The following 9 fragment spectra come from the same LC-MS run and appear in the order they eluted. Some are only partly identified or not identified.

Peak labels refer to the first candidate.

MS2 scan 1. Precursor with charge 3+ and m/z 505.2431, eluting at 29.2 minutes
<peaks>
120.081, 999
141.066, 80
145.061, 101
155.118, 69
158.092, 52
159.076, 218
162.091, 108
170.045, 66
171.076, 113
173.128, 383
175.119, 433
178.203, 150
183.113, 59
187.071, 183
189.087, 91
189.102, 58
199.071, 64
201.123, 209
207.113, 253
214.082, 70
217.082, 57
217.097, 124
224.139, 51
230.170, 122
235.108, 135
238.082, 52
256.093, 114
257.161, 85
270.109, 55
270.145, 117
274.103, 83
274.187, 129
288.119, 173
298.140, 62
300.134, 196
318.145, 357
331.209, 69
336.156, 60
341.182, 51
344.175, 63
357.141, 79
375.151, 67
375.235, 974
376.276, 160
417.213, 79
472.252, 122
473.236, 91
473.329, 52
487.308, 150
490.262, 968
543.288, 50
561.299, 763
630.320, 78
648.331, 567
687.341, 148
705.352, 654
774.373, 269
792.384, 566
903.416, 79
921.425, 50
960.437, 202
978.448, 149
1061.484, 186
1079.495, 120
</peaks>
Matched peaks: 175.119 [y1 +R] | 274.187 [y2 +V] | 375.235 [y3 +T] | 490.262 [y4 +D] | 561.299 [y5 +A] | 648.331 [y6 +S] | 705.352 [y7 +G] | 792.384 [y8 +S] | 921.425 [y9 +E] | 978.448 [y10 +G] | 1079.495 [y11 +T] | 235.108 [b2 +FS] | 336.156 [b3 +T] | 158.092 [y1-NH3] | 257.161 [y2-NH3] | 472.252 [y4-H2O] | 473.236 [y4-NH3] | 543.288 [y5-H2O] | 630.320 [y6-H2O] | 687.341 [y7-H2O] | 344.175 [y7-H2O²⁺] | 774.373 [y8-H2O] | 903.416 [y9-H2O] | 960.437 [y10-H2O] | 1061.484 [y11-H2O] | 217.097 [b2-H2O] | 318.145 [b3-H2O] | 417.213 [b4-H2O] | 207.113 [a2] | 141.066 [int TG-H2O] | 145.061 [int SG] | 159.076 [int TG] | 171.076 [int ST-H2O] | 173.128 [int TV-CO] | 183.113 [int TV-H2O] | 187.071 [int GE] | 189.087 [int ST] | 199.071 [int ES-H2O] | 201.123 [int TV] | 217.082 [int ES] | 256.093 [int GES-H2O] | 270.109 [int TGE-H2O] | 274.103 [int GES] | 288.119 [int TGE] | 375.151 [int TGES] | 120.081 [imm F]
Best match: FSTVTGESGSADTVR
Probability: 99%

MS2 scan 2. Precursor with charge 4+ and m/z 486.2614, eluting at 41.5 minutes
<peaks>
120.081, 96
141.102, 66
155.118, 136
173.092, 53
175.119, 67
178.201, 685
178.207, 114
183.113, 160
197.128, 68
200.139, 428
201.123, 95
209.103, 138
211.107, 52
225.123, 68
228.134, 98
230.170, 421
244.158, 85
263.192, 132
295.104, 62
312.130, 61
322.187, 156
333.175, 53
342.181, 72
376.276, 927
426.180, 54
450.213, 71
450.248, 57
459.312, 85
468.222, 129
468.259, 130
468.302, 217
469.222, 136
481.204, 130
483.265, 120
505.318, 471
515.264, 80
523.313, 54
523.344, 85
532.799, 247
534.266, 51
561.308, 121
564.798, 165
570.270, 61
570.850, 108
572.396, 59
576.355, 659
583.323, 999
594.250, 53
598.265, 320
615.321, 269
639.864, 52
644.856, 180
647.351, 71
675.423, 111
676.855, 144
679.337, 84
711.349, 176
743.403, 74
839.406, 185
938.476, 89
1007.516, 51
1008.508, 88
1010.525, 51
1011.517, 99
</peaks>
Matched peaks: 376.276 [y1 +K(+229.16)] | 505.318 [y2 +E] | 576.355 [y3 +A] | 675.423 [y4 +V] | 209.103 [b2 +AH] | 322.187 [b3 +L] | 469.222 [b4 +M(+15.99)] | 598.265 [b5 +E] | 711.349 [b6 +I] | 839.406 [b7 +Q] | 938.476 [b8 +V] | 244.158 [y2-H2O²⁺] | 534.266 [b5-CH4SO] | 647.351 [b6-CH4SO] | 570.270 [a5] | 230.170 [tag ion]
Best match: AHLM(+15.99)EIQVNGGTVAEK(+229.16)
Probability: 99%

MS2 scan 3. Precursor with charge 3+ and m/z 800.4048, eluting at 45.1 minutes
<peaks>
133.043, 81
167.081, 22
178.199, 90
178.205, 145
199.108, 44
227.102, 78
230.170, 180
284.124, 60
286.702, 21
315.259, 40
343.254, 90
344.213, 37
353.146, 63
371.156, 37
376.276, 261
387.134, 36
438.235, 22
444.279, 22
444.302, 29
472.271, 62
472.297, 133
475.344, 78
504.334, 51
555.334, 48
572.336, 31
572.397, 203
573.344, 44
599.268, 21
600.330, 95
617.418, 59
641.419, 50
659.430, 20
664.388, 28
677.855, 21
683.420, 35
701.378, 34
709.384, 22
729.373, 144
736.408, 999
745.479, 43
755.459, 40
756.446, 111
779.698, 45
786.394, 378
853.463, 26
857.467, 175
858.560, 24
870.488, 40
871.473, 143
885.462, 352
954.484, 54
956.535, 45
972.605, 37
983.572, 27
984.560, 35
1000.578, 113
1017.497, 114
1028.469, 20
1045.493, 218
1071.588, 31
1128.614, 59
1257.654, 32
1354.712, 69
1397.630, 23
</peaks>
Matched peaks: 376.276 [y1 +K(+229.16)] | 475.344 [y2 +V] | 572.397 [y3 +P] | 286.702 [y3²⁺] | 659.430 [y4 +S] | 756.446 [y5 +N(-17.03)] | 871.473 [y6 +D] | 984.560 [y7 +I] | 1071.588 [y8 +S] | 1128.614 [y9 +G] | 1257.654 [y10 +E] | 1354.712 [y11 +P] | 677.855 [y11²⁺] | 344.213 [b1 +(+229.16)-N] | 472.271 [b2 +Q] | 600.330 [b3 +Q] | 729.373 [b4 +E] | 786.394 [b5 +G] | 885.462 [b6 +V] | 1045.493 [b7 +C(+57.02)] | 641.419 [y4-H2O] | 853.463 [y6-H2O] | 1028.469 [b7-NH3] | 1397.630 [b11-H2O] | 444.279 [a2] | 572.336 [a3] | 701.378 [a4] | 857.467 [a6] | 1017.497 [a7] | 199.108 [int PE-CO] | 227.102 [int PE] | 284.124 [int PEG] | 371.156 [int PEGS] | 387.134 [int C(+57.02)PE] | 599.268 [int PEGSID] | 133.043 [imm C(cam)] | 230.170 [tag ion]
Best match: (+229.16)-NQQEGVC(+57.02)PEGSIDN(-17.03)SPVK(+229.16)
Probability: 75%
Alternative assignments: other (25%)

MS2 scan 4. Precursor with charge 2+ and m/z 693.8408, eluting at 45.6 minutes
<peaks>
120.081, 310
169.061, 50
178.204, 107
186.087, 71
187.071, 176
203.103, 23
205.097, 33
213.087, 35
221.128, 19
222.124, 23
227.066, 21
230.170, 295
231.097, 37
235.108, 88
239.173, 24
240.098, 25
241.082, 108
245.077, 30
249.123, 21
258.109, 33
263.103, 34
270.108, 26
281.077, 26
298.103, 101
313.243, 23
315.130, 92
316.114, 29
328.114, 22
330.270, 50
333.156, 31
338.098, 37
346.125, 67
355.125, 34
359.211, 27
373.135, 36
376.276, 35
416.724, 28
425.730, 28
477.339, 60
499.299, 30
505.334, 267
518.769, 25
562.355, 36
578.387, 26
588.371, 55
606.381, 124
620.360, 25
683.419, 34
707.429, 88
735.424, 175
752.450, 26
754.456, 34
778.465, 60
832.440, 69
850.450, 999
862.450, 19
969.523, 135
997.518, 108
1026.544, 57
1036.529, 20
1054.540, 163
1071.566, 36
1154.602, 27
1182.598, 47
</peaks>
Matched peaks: 505.334 [b2 +K(+229.16)F] | 606.381 [b3 +T] | 735.424 [b4 +E] | 850.450 [b5 +D] | 425.730 [b5²⁺] | 997.518 [b6 +F] | 1054.540 [b7 +G] | 1182.598 [b8 +Q] | 187.071 [y2-H2O] | 315.130 [y3-H2O] | 316.114 [y3-NH3] | 373.135 [y4-NH3] | 588.371 [b3-H2O] | 832.440 [b5-H2O] | 416.724 [b5-H2O²⁺] | 1036.529 [b7-H2O] | 518.769 [b7-H2O²⁺] | 330.270 [a1] | 477.339 [a2] | 578.387 [a3] | 707.429 [a4] | 969.523 [a6] | 1026.544 [a7] | 1154.602 [a8] | 186.087 [int GQ] | 203.103 [int TE-CO] | 205.097 [int FG] | 213.087 [int TE-H2O] | 221.128 [int FT-CO] | 227.066 [int ED-H2O] | 231.097 [int TE] | 235.108 [int DF-CO] | 240.098 [int QE-H2O] | 245.077 [int ED] | 249.123 [int FT] | 258.109 [int QE] | 263.103 [int DF] | 328.114 [int TED-H2O] | 333.156 [int FGQ] | 346.125 [int TED] | 120.081 [imm F] | 230.170 [tag ion]
Best match: K(+229.16)FTEDFGQEG
Probability: 80%
Alternative assignments: other (20%)

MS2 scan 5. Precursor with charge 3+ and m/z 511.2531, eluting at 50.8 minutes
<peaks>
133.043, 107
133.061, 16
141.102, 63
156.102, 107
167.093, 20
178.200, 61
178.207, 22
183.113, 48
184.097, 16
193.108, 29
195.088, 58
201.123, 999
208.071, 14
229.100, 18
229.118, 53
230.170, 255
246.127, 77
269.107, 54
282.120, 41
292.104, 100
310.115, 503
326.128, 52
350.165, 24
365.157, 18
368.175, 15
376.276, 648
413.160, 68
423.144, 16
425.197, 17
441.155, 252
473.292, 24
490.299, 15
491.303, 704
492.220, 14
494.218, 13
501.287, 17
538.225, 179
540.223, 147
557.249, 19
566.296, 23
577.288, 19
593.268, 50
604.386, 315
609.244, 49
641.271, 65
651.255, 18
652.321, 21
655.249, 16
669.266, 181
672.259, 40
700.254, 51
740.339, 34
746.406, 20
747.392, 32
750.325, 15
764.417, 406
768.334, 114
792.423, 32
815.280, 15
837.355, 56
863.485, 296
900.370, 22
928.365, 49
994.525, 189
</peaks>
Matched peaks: 376.276 [y1 +K(+229.16)] | 491.303 [y2 +D] | 604.386 [y3 +L] | 764.417 [y4 +C(+57.02)] | 863.485 [y5 +V] | 994.525 [y6 +M] | 566.296 [y7²⁺ +H] | 652.321 [y9²⁺ +DG] | 229.118 [b2 +DI] | 538.225 [b5 +DGH] | 669.266 [b6 +M] | 768.334 [b7 +V] | 928.365 [b8 +C(+57.02)] | 473.292 [y2-H2O] | 746.406 [y4-H2O] | 747.392 [y4-NH3] | 651.255 [b6-H2O] | 750.325 [b7-H2O] | 201.123 [a2] | 641.271 [a6] | 740.339 [a7] | 900.370 [a8] | 167.093 [int GH-CO] | 195.088 [int GH] | 269.107 [int HM] | 310.115 [int DGH] | 326.128 [int GHM] | 368.175 [int HMV] | 425.197 [int GHMV] | 441.155 [int DGHM] | 133.043 [imm C(cam)] | 230.170 [tag ion]
Best match: DIDGHMVC(+57.02)LDK(+229.16)
Probability: 99%

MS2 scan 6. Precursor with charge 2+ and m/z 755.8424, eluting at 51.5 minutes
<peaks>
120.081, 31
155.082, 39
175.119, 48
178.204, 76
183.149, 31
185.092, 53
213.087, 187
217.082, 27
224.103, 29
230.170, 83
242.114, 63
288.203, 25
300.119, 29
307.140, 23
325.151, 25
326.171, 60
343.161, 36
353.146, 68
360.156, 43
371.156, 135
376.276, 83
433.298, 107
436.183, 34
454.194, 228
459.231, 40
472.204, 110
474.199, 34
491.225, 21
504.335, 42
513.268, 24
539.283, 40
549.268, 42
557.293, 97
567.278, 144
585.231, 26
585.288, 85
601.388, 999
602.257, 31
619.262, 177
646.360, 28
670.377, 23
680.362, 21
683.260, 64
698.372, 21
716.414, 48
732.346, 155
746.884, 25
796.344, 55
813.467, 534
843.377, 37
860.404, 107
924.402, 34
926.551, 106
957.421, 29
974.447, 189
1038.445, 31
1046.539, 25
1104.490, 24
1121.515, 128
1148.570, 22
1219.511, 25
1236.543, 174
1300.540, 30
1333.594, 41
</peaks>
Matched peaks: 175.119 [y1 +R] | 683.260 [y5] | 796.344 [y6 +I] | 924.402 [y7 +Q] | 1038.445 [y8 +N] | 1300.540 [y10 +DF] | 326.171 [b3 +LPD] | 459.231 [y4-CH4SO] | 619.262 [y5-CH4SO] | 732.346 [y6-CH4SO] | 860.404 [y7-CH4SO] | 454.194 [y7-NH3²⁺] | 974.447 [y8-CH4SO] | 1121.515 [y9-CH4SO] | 1236.543 [y10-CH4SO] | 1333.594 [y11-CH4SO] | 183.149 [a2] | 120.081 [imm F]
Best match: LPDFNQIC(+57.02)SNM(+15.99)R
Probability: 90%

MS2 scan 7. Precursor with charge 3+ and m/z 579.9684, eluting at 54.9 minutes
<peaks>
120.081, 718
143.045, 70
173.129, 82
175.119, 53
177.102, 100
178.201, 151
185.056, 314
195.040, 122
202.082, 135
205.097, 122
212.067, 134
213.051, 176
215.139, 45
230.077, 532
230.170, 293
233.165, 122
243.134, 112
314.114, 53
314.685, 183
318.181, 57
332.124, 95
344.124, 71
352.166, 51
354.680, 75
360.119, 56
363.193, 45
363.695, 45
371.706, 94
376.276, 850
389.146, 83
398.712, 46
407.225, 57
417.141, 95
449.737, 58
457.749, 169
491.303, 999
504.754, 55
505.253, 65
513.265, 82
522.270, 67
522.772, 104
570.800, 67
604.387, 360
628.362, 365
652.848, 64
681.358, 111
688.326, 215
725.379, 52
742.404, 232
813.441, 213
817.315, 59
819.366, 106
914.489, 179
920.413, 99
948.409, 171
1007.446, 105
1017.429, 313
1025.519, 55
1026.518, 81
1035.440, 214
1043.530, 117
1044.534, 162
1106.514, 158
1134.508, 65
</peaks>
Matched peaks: 376.276 [y1 +K(+229.16)] | 491.303 [y2 +D] | 604.387 [y3 +L] | 513.265 [y11³⁺] | 688.326 [b6] | 819.366 [b7 +M] | 948.409 [b8 +E] | 1035.440 [b9 +S] | 1134.508 [b10 +V] | 1017.429 [b9-H2O] | 173.129 [a2] | 920.413 [a8] | 1007.446 [a9] | 1106.514 [a10] | 230.170 [tag ion]
Best match: SLSREDMESVLDK(+229.16)
Probability: 99%

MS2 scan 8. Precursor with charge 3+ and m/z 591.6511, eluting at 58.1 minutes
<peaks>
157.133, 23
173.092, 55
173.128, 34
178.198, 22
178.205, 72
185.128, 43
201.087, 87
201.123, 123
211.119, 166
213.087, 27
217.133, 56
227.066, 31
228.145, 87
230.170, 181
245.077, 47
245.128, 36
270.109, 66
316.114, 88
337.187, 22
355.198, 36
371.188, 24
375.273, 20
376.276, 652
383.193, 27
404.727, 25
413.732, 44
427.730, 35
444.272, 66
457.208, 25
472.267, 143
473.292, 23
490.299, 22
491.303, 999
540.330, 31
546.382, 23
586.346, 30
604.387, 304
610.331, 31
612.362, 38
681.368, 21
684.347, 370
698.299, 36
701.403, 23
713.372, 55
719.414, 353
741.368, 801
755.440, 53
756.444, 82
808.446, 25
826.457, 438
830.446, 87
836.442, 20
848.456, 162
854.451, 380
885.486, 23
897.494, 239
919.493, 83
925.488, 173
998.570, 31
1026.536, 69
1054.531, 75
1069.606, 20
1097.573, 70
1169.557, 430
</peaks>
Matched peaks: 376.276 [y1 +K(+229.16)] | 491.303 [y2 +D] | 604.387 [y3 +I] | 719.414 [y4 +D] | 848.456 [y5 +E] | 919.493 [y6 +A] | 228.145 [b2 +AR] | 472.267 [b4 +PF] | 684.347 [b6 +PD] | 741.368 [b7 +G] | 371.188 [b7²⁺] | 854.451 [b8 +L] | 427.730 [b8²⁺] | 925.488 [b9 +A] | 1054.531 [b10 +E] | 1169.557 [b11 +D] | 473.292 [y2-H2O] | 701.403 [y4-H2O] | 830.446 [y5-H2O] | 211.119 [b2-NH3] | 836.442 [b8-H2O] | 444.272 [a4] | 713.372 [a7] | 826.457 [a8] | 897.494 [a9] | 1026.536 [a10] | 157.133 [int LA-CO] | 173.092 [int AE-CO] | 185.128 [int LA] | 201.087 [int AE] | 213.087 [int PD] | 217.133 [int PF-CO] | 227.066 [int ED-H2O] | 245.077 [int ED] | 245.128 [int PF] | 270.109 [int PDG] | 316.114 [int AED] | 383.193 [int PDGL] | 457.208 [int PFPD] | 230.170 [tag ion]
Best match: ARPFPDGLAEDIDK(+229.16)
Probability: 99%

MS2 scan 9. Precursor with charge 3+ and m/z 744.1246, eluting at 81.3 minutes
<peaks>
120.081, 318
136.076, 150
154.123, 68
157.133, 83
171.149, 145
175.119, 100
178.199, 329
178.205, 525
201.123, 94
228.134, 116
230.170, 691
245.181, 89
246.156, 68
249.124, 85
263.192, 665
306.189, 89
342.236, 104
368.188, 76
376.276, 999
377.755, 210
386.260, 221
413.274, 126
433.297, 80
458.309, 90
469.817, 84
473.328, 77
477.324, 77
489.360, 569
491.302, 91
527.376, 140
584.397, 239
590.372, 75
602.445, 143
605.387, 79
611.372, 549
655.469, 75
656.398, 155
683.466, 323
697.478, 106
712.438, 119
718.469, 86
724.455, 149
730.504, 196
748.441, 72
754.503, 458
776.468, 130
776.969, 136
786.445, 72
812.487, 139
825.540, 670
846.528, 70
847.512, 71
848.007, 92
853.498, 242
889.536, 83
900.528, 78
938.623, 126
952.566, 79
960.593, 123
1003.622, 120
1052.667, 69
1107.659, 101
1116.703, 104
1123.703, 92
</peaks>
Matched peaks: 376.276 [y1 +K(+229.16)] | 489.360 [y2 +L] | 245.181 [y2²⁺] | 602.445 [y3 +I] | 730.504 [y4 +Q] | 960.593 [y6 +TE] | 1107.659 [y7 +F] | 527.376 [b3 +(+229.16)-ALI] | 584.397 [b4 +G] | 683.466 [b5 +V] | 754.503 [b6 +A] | 825.540 [b7 +A] | 938.623 [b8 +I] | 1052.667 [b10 +GG] | 1123.703 [b11 +A] | 900.528 [y16-NH3²⁺] | 655.469 [a5] | 228.134 [int GVA] | 120.081 [imm F] | 230.170 [tag ion]
Best match: (+229.16)-ALIGVAAIGGAFTEQILK(+229.16)
Probability: 99%

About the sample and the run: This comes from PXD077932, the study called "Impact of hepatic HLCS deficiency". The sample derives from Mus musculus. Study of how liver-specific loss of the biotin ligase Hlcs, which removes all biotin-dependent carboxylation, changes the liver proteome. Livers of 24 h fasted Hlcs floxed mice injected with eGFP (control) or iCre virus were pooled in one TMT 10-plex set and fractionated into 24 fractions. Sample details: run type: fraction series; material: liver; genotype: Hlcs floxed; time: 24 h fasted; tmt mix: eGFP-injected control and iCre-injected Hlcs liver knockout; fraction: 23. The sample was digested using trypsin. The mass spectrometer used was Orbitrap Fusion Lumos, with HCD as the fragmentation method.